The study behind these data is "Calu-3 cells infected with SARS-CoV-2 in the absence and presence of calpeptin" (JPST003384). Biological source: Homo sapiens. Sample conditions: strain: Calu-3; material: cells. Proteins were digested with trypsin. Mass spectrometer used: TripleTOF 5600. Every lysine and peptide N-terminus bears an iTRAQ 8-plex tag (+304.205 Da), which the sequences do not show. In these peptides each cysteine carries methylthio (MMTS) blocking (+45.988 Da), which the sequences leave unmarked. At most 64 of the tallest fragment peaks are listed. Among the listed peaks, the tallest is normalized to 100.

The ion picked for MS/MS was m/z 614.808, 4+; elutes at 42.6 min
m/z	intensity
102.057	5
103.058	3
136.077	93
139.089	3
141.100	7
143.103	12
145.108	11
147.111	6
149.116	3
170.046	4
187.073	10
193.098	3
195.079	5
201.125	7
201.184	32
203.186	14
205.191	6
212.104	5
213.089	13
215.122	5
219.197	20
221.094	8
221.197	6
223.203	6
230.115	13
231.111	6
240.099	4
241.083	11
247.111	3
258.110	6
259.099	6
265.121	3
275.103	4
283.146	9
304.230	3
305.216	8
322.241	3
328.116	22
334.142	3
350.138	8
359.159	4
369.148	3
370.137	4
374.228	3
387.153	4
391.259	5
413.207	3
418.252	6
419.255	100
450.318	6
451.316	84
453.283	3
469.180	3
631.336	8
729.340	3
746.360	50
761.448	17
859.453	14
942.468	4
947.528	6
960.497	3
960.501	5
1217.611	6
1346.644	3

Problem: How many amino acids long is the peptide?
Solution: 15 residues in total.

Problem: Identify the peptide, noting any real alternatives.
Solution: NPDDITQEEYGEFYK [secure]

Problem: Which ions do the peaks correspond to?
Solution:
- b1, 419.255
- imm. Y, 136.077
- y1, 451.316
- b4, 746.360
- PDD internal, 328.116
- y3, 761.448
- b5, 859.453
- PD internal, 213.089
- TQ internal, 230.115
- GE internal, 187.073
- b3, 631.336
- YG internal, 221.094
- EYG internal, 350.138
- QE internal, 258.110
- b8, 1217.611
- y5, 947.528
- TQ-H2O internal, 212.104
- imm. E, 102.057
- a1, 391.259
- TQE internal, 359.159
- QEE internal, 387.153
- b6-H2O, 942.468
- QE-H2O internal, 240.099
- b6, 960.497
- YG-CO internal, 193.098
- b9, 1346.644
- b4-NH3, 729.340
- GEF internal, 334.142

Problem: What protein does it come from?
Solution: Heat shock protein HSP 90-beta (HSP90AB1, P08238), residues 292 to 306.